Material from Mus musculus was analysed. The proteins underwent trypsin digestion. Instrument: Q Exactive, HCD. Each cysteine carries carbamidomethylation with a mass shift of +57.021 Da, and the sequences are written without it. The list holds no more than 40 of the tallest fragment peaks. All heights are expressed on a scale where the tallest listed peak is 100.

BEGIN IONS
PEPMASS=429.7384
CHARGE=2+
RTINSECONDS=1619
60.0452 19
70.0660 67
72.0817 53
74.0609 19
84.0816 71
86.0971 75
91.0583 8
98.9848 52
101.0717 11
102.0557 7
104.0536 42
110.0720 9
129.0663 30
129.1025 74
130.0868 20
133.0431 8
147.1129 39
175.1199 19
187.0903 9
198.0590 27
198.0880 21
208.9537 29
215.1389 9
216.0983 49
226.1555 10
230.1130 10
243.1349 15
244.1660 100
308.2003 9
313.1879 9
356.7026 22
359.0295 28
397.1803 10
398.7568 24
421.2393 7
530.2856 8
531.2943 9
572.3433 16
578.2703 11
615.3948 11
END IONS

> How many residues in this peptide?
It has 10 residues.

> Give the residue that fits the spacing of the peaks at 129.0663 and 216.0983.
gap=87.0320; residue=serine (S); residue mass=87.0320

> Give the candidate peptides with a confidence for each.
AGSATGAVPK [99%]

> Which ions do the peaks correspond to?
{"244.1660": "y2", "129.1025": "y1-H2O", "84.0816": "imm K-NH3", "70.0660": "imm P", "72.0817": "imm V", "216.0983": "b3", "147.1129": "y1", "129.0663": "b2", "356.7026": "y8-H2O++", "198.0880": "b3-H2O", "130.0868": "y1-NH3", "74.0609": "imm T", "60.0452": "imm S", "572.3433": "y6", "101.0717": "a2", "230.1130": "internal ATG", "226.1555": "y2-H2O", "313.1879": "y7-H2O++"}